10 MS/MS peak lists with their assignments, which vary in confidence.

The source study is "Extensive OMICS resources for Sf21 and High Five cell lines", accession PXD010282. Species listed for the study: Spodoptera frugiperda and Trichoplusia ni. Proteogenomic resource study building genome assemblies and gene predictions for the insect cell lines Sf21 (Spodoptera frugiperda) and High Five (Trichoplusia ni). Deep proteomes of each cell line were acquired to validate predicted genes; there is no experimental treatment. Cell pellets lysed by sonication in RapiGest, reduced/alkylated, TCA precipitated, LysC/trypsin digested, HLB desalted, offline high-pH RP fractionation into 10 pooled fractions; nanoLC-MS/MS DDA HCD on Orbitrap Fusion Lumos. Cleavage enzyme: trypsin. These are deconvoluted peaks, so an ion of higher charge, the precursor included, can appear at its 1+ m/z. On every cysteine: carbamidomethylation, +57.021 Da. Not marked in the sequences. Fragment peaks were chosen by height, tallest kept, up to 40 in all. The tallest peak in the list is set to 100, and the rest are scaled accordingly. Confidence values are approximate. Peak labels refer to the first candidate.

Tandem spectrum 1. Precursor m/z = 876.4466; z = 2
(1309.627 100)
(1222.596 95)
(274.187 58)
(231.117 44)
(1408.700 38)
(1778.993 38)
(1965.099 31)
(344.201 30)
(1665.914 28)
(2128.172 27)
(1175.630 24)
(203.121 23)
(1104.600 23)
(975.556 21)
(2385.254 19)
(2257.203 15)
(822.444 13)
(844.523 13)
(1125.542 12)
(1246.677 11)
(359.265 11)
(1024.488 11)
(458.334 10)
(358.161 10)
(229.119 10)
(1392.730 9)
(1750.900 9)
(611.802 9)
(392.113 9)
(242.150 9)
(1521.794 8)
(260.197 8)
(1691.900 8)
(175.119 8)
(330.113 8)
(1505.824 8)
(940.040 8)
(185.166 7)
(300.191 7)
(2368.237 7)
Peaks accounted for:
175.119 → y1 +R
822.444 → y6
1024.488 → y8 +SD
1125.542 → y9 +T
1222.596 → y10 +P
611.802 → y10^2
1309.627 → y11 +S
1408.700 → y12 +V
1521.794 → y13 +L
231.117 → b2 +MV
344.201 → b3 +L
203.121 → a2
300.191 → int LVS
Ranked matches: {"MVLVSPTSDEYELLR": 0.99}
Precursor error: -1.4 ppm; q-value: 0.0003

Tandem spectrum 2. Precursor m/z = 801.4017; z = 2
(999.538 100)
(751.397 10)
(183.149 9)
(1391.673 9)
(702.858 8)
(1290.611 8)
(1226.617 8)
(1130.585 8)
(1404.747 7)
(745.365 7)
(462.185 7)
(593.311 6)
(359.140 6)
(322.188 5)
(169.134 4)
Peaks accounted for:
999.538 → y9
1130.585 → y10 +M
1290.611 → y11 +C
1391.673 → y12 +T
183.149 → a2
359.140 → int PTC
Ranked matches: {"LPTCMPPEELSSIK": 0.90}
Precursor error: +3.0 ppm; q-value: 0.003

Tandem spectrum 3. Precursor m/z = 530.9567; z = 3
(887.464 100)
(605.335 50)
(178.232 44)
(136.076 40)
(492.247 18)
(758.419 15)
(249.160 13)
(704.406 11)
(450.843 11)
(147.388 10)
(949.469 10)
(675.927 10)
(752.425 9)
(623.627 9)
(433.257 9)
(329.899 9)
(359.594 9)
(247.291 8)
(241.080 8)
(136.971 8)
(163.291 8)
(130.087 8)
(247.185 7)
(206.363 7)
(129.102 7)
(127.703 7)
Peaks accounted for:
492.247 → y4
605.335 → y5 +I
704.406 → y6 +V
433.257 → b3 +YLR
758.419 → b6 +IPD
887.464 → b7 +E
129.102 → y1-18
130.087 → y1-17
249.160 → a2
136.076 → imm(Y)
Ranked matches: {"YLRIPDEVIDMVK": 0.90}
Precursor error: -0.3 ppm; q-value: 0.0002

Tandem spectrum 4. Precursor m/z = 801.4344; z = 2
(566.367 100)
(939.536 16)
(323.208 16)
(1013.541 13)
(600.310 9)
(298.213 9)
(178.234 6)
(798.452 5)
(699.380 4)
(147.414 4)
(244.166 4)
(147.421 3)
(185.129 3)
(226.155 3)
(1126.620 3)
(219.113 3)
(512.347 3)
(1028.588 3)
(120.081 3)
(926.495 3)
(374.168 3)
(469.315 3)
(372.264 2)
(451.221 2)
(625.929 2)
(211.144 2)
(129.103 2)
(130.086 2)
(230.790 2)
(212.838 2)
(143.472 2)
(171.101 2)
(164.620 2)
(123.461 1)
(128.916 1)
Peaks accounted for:
600.310 → y6
699.380 → y7 +V
798.452 → y8 +V
926.495 → y9 +Q
1013.541 → y10 +S
1126.620 → y11 +L
219.113 → b2 +AF
120.081 → imm(F)
Ranked matches: {"AFVSALSQVVPDAAAR": 0.90}
Precursor error: -1.9 ppm; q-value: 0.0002

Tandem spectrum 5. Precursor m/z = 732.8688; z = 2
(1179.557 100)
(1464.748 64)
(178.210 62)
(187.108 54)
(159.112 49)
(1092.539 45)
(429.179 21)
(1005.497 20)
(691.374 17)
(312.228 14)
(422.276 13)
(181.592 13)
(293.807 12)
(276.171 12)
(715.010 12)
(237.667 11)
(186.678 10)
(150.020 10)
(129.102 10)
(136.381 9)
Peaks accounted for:
691.374 → y6
1005.497 → y9 +GQE
1092.539 → y10 +S
1179.557 → y11 +S
187.108 → b2 +SV
159.112 → a2
Ranked matches: {"SVVSSGQETNTISR": 0.90}
Precursor error: +1.0 ppm; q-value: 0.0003

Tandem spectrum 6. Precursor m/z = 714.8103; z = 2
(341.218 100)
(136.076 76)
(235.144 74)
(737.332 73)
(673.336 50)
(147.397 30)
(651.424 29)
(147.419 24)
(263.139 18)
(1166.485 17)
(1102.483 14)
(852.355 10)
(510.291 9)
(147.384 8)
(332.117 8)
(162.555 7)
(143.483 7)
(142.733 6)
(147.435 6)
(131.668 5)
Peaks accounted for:
737.332 → y6
852.355 → y7 +D
1166.485 → y10 +NAE
263.139 → b2 +YV
673.336 → y6-64
1102.483 → y10-64
235.144 → a2
136.076 → imm(Y)
Ranked matches: {"YVNAEDPNMTM[Oxidation]K": 0.45, "YVNAEDPNM[Oxidation]TMK": 0.40}

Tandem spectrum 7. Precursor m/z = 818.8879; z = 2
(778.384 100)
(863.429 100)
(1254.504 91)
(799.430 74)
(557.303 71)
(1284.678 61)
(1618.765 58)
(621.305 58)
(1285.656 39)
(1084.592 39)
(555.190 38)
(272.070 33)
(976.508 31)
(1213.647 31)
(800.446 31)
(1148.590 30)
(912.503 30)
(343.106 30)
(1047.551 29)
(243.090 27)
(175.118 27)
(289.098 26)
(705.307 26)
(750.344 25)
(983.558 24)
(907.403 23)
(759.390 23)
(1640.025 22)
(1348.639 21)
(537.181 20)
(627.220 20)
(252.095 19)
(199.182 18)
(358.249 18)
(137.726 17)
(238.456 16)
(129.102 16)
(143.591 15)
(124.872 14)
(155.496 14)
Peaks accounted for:
175.118 → y1 +R
621.305 → y5
750.344 → y6 +E
863.429 → y7 +L
976.508 → y8 +L
1047.551 → y9 +A
1148.590 → y10 +T
289.098 → b2 +QC
557.303 → y5-64
799.430 → y7-64
1084.592 → y10-64
1213.647 → y11-64
1284.678 → y12-64
272.070 → b2-17
343.106 → b3-17
Ranked matches: {"QCAETALLEGELM[Oxidation]R": 0.99}
Precursor error: +1.0 ppm; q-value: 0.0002

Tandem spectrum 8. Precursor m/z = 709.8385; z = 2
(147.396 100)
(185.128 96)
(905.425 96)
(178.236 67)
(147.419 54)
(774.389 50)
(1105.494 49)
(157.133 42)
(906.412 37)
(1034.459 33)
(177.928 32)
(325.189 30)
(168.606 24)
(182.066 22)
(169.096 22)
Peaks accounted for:
774.389 → y7
905.425 → y8 +M
1034.459 → y9 +E
1105.494 → y10 +A
185.128 → b2 +AL
157.133 → a2
Ranked matches: {"ALEAEMNSAQAQR": 0.90}
Precursor error: +0.3 ppm; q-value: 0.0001

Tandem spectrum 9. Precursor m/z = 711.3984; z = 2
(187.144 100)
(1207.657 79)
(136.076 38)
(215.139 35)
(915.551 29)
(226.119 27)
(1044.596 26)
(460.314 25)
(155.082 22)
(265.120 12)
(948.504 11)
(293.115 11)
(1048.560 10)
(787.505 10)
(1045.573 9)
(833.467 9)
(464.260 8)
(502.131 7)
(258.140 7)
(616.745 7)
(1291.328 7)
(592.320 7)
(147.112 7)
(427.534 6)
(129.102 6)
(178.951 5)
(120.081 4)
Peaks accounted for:
147.112 → y1 +K
460.314 → y4 +SLI
787.505 → y7 +DLV
915.551 → y8 +Q
1044.596 → y9 +E
1207.657 → y10 +Y
215.139 → b2 +TL
129.102 → y1-18
187.144 → a2
265.120 → int YE-28
293.115 → int YE
136.076 → imm(Y)
Ranked matches: {"TLYEQDLVSLIK": 0.99}
Precursor error: +0.6 ppm; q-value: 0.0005

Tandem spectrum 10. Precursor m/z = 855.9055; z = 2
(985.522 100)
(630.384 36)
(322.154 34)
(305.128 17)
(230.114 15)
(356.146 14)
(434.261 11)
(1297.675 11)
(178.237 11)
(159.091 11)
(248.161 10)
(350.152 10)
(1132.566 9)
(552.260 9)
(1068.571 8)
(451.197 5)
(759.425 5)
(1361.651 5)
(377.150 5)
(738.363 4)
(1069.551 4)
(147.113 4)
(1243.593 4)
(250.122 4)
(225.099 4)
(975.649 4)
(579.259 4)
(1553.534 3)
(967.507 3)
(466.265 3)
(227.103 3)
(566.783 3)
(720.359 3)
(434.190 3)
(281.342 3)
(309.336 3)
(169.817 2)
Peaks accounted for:
147.113 → y1 +K
248.161 → y2 +T
434.261 → y4 +SV
630.384 → y6 +PV
759.425 → y7 +E
985.522 → y9 +PE
1132.566 → y10 +M[Oxidation]
566.783 → y10^2
1361.651 → y12 +TQ
350.152 → b2 +WY
451.197 → b3 +T
579.259 → b4 +Q
967.507 → y9-18
1243.593 → y11-17
322.154 → a2
227.103 → int PE
230.114 → int TQ
356.146 → int PEE
377.150 → int TQM[Oxidation]
159.091 → imm(W)
Ranked matches: {"WYTQM[Oxidation]PEEPVSVTK": 0.99}
Precursor error: -0.4 ppm; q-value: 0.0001